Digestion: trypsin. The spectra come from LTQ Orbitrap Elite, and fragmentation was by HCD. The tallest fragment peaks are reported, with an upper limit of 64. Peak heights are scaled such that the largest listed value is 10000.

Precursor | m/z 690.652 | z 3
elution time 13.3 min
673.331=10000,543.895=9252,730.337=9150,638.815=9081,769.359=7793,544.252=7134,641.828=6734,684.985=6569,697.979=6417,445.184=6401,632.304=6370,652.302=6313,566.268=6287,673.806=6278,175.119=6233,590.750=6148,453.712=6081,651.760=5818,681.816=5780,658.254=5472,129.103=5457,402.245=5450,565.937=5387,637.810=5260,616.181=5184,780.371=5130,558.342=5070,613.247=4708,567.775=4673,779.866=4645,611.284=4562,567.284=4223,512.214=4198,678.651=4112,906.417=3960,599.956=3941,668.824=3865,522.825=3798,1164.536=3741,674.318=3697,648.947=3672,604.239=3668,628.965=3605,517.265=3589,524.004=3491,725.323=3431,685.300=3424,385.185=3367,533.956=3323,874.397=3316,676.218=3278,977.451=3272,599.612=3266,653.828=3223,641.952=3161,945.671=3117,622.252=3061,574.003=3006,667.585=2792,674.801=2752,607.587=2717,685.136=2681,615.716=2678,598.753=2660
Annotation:
ion	m/z
y13++	730.337
y6	769.359
prec-NH3+++	684.985
y5	632.304
y1	175.119
y7++	453.712
y3	402.245
y14++ isotope	780.371
y14++	779.866
b6	611.284
y10++	567.284
b5	512.214
y7	906.417
b12	1164.536
y4	517.265
b7	725.323
y6++	385.185
y8	977.451
Top candidate: DASTHVNPDGVAHHDDINR
Est. probability: 99%
Alternative assignments: none
Modified residues: none
Formula: C84H128N30O32
Calculated monoisotopic mass: 2068.9311 Da
Share of listed intensity explained: 30%
Cleavages seen: 11 of 18